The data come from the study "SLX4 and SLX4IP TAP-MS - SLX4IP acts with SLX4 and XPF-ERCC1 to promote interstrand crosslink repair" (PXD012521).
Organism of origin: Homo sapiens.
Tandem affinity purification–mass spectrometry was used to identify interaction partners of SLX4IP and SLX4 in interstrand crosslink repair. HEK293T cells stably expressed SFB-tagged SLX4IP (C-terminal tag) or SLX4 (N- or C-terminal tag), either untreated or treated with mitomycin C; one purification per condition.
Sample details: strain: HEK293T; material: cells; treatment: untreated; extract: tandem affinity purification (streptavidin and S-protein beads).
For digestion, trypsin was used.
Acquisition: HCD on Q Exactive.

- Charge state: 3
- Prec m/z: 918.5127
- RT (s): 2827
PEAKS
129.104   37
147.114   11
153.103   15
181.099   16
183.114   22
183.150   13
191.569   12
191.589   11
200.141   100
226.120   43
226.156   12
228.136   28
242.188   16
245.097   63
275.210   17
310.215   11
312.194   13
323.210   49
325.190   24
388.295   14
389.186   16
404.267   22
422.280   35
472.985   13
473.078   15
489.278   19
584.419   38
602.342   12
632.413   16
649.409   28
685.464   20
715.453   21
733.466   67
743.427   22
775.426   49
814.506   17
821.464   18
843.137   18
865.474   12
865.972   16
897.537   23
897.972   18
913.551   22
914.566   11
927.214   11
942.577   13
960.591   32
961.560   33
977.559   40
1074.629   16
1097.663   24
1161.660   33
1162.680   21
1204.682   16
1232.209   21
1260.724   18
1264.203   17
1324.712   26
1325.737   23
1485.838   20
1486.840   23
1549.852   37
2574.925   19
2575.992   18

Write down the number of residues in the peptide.
It contains 24 residues.

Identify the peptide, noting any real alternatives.
NLPPKVPITPM[+15.9949]PQYSIM[+15.9949]ETPVLKK 99%

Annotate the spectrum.
y1 = 147.114, y2 = 275.210, y3 = 388.295, y5 = 584.419, y6 = 685.464, y7 = 814.506, y8 = 961.560, y9 = 1074.629, y10 = 1161.660, y11 = 1324.712, y13 = 1549.852, y13^2 = 775.426, b2 = 228.136, b3 = 325.190, b6 = 649.409, b9 = 960.591, b11 = 1204.682, y1-H2O = 129.104, y10-CH4SO = 1097.663, y11-CH4SO = 1260.724, y13-CH4SO = 1485.838, y13-CH4SO^2 = 743.427, b9-H2O = 942.577, a2 = 200.141, internal VPI = 310.215, internal PIT = 312.194, internal PPK = 323.210, internal PQY = 389.186, internal PPKV = 422.280, internal PPKVPI = 632.413, y13-CH4SO+i = 1486.840

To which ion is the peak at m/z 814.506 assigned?
m/z 814.506 is labelled y7, which refers to the last 7 residues (ETPVLKK), charge 1+.

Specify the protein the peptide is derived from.
Structure-specific endonuclease subunit SLX4 (SLX4, Q8IY92), residues 1553 to 1576.

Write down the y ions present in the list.
y1, y2, y3, y5, y6, y7, y8, y9, y10, y11 and y13.